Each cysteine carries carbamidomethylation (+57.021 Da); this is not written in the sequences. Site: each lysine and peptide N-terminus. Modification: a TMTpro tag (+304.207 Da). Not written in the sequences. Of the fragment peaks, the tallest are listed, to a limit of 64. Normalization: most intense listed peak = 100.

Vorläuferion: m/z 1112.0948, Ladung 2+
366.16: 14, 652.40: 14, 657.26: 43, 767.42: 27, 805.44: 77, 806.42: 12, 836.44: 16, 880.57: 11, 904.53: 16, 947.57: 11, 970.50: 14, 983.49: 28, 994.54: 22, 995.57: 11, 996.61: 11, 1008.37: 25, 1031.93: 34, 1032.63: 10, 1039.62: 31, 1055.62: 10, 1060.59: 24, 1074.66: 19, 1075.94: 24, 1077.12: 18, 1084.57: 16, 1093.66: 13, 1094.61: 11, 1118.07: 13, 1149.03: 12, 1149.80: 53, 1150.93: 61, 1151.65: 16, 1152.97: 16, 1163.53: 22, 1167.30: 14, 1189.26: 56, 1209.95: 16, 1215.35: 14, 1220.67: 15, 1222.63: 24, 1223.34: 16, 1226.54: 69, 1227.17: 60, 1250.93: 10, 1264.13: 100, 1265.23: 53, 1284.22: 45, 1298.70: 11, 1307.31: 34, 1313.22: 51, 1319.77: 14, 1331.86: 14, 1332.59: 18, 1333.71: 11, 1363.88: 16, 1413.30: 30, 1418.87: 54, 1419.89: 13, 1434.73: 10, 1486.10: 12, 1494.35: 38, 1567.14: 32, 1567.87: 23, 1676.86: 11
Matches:
* LLEETGICVVPGSGFGQR [high]
Mods: only the fixed ones | Molecular formula: C91[13C]7H160N24[15N]2O30S | Monoisotopic mass: 2222.1690 Da | Precursor mass error: +2.7 ppm | Intensity explained: 17% | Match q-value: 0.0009 | Measured neutral mass: 2222.175 Da | Order not shown by the fragments: L1-E4, T5-G6, P11-R18
Identified fragments: y8 805.44, y9 +V 904.53, y11 +CV 1163.53, y14 +TGI 1434.73, b6 947.57, b7 +I 1060.59, b8 +C 1220.67, b9 +V 1319.77, b10 +V 1418.87, a7 1032.63, y8 M+1 806.42, b10 M+1 1419.89

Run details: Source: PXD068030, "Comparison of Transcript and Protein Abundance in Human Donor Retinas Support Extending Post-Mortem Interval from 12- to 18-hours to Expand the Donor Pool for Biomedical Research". Source organism: Homo sapiens. Sample details: material: retina (macular punch inferior to fovea); mixed in multiplex: post-mortem interval 12 h and 18 h, 7 donors; fraction: high pH fraction 27% acetonitrile. Digestion: trypsin. Acquired on Orbitrap Eclipse with CID. Fragment masses are of low resolution, good to about 0.5 m/z.